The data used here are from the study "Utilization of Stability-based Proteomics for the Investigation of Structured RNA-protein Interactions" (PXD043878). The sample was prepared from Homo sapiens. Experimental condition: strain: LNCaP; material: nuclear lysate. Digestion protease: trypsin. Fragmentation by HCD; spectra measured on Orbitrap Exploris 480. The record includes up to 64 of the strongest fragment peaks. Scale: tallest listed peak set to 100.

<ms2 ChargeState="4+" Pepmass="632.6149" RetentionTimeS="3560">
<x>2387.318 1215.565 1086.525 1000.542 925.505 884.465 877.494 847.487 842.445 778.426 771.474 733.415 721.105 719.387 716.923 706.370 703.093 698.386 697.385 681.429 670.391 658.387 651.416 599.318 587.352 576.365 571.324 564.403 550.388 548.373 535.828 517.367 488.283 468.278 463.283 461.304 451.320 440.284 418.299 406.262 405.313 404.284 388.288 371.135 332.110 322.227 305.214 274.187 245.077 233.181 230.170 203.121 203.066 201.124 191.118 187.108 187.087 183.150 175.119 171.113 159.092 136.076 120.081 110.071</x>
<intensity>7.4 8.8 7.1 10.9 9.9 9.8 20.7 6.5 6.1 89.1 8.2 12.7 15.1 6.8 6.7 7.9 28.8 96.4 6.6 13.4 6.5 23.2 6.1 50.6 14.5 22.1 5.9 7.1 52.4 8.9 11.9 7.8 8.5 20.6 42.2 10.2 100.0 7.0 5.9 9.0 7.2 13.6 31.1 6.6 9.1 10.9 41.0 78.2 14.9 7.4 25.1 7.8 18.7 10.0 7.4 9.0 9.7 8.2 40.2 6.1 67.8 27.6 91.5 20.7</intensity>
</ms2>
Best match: [TMTpro]-TGISDVFAK[TMTpro]NDLAVVDVR (secure)
Formula: C100[13C]14H189N25[15N]4O34; Error: +0.1 ppm; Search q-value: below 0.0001; From protein: Nucleolin (NCL, P19338); Taxon: Homo sapiens; Order not fixed by the main ion series: S4-D5, F7-A8, N10-D11, V15-D16
Peak identities:
120.081,immonium F
175.119,y1
274.187,y2
305.214,tag ion
406.262,b1
463.283,b2
488.283,y4
548.373,a3
576.365,b3
587.352,y5
651.416,int FAK[TMTpro]
658.387,y6
716.923,y10++
733.415,int AK[TMTpro]ND
771.474,y7
778.426,b5
877.494,b6
1000.542,y9